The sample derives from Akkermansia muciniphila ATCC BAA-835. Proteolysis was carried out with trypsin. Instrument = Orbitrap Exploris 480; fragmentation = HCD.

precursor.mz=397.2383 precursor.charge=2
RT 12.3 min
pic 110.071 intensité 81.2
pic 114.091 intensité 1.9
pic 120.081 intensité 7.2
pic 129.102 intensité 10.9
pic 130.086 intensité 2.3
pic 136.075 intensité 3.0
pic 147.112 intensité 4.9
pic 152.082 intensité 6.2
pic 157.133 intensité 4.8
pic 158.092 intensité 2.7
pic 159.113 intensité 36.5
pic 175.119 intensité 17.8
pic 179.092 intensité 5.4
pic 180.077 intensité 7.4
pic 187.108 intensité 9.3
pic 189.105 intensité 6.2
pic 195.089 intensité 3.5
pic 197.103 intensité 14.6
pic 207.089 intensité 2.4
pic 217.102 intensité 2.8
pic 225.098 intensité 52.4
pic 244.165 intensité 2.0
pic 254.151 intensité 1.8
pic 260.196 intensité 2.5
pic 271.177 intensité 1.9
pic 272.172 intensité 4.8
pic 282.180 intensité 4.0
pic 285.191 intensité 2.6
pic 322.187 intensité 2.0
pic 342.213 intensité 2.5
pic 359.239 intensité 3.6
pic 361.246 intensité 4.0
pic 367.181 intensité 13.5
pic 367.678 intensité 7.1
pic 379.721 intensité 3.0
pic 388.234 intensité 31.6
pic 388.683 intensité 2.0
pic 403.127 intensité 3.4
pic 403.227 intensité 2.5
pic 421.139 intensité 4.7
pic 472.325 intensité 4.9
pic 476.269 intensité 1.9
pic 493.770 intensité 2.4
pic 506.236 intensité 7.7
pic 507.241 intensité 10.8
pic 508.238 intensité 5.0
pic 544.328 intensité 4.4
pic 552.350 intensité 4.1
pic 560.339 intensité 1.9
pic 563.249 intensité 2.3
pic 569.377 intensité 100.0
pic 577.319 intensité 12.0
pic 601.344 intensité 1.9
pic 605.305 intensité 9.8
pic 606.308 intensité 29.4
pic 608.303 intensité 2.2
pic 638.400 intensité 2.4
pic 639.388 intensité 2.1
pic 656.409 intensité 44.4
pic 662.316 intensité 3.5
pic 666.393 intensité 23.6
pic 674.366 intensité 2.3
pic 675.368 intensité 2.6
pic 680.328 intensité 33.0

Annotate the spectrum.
{"175.119": "y1 +R", "359.239": "y3 +AL", "472.325": "y4 +L", "569.377": "y5 +P", "285.191": "y5++", "656.409": "y6 +S", "225.098": "b2 +HS", "158.092": "y1-NH3", "271.177": "y2-NH3", "342.213": "y3-NH3", "552.350": "y5-NH3", "638.400": "y6-H2O", "639.388": "y6-NH3", "207.089": "b2-H2O", "601.344": "b6-H2O", "197.103": "a2", "388.234": "precursor-H2O++", "282.180": "internal-PLA", "110.071": "immonium H"}

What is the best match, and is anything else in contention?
{"HSPLALR": 0.99}
Probable co-eluting peptide: ICTDTLK, charge 2, m/z 397.21; its peaks: y1 147.112, b2 217.102, y2 260.196, y3 361.246, y4 476.269, y5 577.319, y6 680.328